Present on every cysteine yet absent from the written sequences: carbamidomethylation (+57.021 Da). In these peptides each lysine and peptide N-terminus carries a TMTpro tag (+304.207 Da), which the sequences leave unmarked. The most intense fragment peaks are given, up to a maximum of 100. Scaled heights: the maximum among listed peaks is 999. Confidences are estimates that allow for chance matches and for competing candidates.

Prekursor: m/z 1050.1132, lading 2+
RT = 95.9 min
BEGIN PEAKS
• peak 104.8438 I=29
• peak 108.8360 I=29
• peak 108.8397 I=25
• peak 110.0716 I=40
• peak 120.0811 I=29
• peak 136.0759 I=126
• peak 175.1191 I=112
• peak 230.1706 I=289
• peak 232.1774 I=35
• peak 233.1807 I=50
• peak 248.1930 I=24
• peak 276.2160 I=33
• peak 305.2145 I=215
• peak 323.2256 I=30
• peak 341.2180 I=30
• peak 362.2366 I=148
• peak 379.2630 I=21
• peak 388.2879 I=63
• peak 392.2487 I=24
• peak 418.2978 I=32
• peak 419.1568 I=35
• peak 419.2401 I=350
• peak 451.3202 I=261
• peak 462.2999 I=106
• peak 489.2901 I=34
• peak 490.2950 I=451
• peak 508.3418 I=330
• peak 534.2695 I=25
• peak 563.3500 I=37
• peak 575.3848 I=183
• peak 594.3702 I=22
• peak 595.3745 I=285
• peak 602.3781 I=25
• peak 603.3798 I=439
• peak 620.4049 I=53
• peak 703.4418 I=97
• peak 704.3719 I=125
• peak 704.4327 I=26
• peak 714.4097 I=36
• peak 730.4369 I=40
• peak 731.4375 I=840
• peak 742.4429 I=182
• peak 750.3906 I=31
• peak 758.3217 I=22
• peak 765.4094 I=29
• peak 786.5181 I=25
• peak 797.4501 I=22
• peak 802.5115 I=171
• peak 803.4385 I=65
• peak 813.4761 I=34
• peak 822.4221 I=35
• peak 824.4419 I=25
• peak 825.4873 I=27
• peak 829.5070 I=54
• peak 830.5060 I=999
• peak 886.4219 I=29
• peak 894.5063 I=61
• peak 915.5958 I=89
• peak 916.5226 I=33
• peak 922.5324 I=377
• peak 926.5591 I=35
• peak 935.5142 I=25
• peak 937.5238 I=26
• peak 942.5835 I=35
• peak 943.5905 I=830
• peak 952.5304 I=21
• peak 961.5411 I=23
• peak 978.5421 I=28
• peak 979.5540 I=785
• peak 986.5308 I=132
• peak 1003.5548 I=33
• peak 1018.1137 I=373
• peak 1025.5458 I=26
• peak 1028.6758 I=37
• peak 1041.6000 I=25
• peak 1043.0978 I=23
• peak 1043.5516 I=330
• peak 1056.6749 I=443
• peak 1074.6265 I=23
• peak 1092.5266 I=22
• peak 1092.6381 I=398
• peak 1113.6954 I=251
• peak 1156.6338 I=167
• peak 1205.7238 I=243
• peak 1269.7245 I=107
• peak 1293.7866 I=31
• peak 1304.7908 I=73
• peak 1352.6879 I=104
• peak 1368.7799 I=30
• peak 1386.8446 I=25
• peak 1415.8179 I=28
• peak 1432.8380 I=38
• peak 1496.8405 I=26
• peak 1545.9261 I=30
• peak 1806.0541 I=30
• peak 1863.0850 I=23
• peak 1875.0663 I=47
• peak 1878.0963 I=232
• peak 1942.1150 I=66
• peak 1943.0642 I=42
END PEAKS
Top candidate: GQIQVILGPM[+15.9949]FSGK (prob. 99%)
Calculated monoisotopic mass: 2098.2106 Da
Error: +0.6 ppm
Matched intensity: 76%
Cleavages seen: 12 of 13
From protein: Thymidine kinase, cytosolic (TK1, P04183)
Residues: 19-32
Order not fixed by the main ion series: P9-M10
Matched peaks:
* 451.32 = y1
* 508.34 = y2
* 595.37 = y3
* 742.44 = y4
* 986.53 = y6
* 1043.55 = y7
* 1156.63 = y8
* 1269.72 = y9
* 1368.78 = y10
* 1496.84 = y11
* 362.24 = b1
* 490.30 = b2
* 603.38 = b3
* 731.44 = b4
* 830.51 = b5
* 943.59 = b6
* 1056.67 = b7
* 1113.70 = b8
* 922.53 = y6-CH4SO
* 979.55 = y7-CH4SO
* 1025.55 = y7-H2O
* 1092.64 = y8-CH4SO
* 1205.72 = y9-CH4SO
* 1304.79 = y10-CH4SO
* 1545.93 = y12-CH4SO
* 714.41 = b4-NH3
* 813.48 = b5-NH3
* 926.56 = b6-NH3
* 1293.79 = b10-CH4SO
* 462.30 = a2
* 575.38 = a3
* 703.44 = a4
* 802.51 = a5
* 915.60 = a6
* 1028.68 = a7
* 1018.11 = parent-CH4SO^2
* 1041.60 = parent-NH3^2
* 341.22 = internal IQV
* 120.08 = immonium F
* 305.21 = cleaved tag

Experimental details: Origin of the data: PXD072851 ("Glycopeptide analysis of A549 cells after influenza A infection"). Conditions of this sample: organism: Homo sapiens; influenza A virus; strain: A549; material: cells; fraction: F13. Digestion was done with trypsin. Method used for fragmentation: HCD.